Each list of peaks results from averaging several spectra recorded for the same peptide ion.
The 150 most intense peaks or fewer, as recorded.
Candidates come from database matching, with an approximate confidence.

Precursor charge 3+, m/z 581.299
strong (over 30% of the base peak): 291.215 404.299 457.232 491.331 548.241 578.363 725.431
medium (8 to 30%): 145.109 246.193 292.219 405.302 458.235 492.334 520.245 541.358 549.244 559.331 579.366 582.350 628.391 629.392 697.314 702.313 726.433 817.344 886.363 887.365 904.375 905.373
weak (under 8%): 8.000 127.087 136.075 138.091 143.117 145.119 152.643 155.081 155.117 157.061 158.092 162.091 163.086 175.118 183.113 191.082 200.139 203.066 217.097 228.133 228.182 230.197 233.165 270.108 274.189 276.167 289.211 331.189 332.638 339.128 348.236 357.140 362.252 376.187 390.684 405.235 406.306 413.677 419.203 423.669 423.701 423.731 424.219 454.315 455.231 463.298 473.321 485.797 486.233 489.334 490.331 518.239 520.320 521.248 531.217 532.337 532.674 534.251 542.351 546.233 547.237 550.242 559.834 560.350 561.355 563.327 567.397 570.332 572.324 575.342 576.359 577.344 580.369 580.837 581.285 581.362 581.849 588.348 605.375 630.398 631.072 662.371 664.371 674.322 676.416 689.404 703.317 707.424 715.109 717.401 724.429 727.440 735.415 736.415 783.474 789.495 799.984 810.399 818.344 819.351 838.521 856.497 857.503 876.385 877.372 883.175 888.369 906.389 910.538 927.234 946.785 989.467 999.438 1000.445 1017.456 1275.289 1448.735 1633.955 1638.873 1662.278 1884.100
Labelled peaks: y1 +K(+144.10) = 291.215 | y2 +I = 404.299 | y3 +S = 491.331 | y4 +S = 578.363 | y5 +F = 725.431 | y6 +L = 838.521 | b1 +(+144.10)-W = 331.189 | b3 +GC(+57.02) = 548.241 | b5 +PG = 702.313 | b6 +D = 817.344 | b7 +S = 904.375 | b8 +L = 1017.456 | y1-NH3 = 274.189 | y3-H2O = 473.321 | y4-H2O = 560.350 | y5-H2O = 707.424 | b7-H2O = 886.363 | b8-H2O = 999.438 | a3 = 520.245 | a5 = 674.322 | a7 = 876.385 | a8 = 989.467 | int PG-CO = 127.087 | int PG = 155.081 | int DS = 203.066 | int PGD = 270.108 | int PGDS = 357.140 | whole tag = 145.109 | y1 M+1 = 292.219 | y2 M+1 = 405.302 | y2 M+2 = 406.306 | y3 M+1 = 492.334 | a3 M+1 = 521.248 | b3 M+1 = 549.244 | b3 M+2 = 550.242 | y4-H2O M+1 = 561.355 | y4 M+1 = 579.366 | y4 M+2 = 580.369 | b5 M+1 = 703.317 | y5 M+1 = 726.433 | y5 M+2 = 727.440 | b6 M+1 = 818.344 | b6 M+2 = 819.351 | b7-H2O M+1 = 887.365 | b7-H2O M+2 = 888.369 | b7 M+1 = 905.373 | b7 M+2 = 906.389 | b8-H2O M+1 = 1000.445
Proposed peptide: (+144.10)-WGC(+57.02)PGDSLFSSIK(+144.10), firm
Mods: an iTRAQ 4-plex tag on the N-terminus, carbamidomethylation on C3 and an iTRAQ 4-plex tag on K13
Theoretical neutral mass: 1740.8749 Da
Intensity explained: 64%
Order not shown by the fragments: G2-C3, P4-G5

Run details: The sample was obtained from Plasmodium falciparum. MS2 fragmentation method: HCD.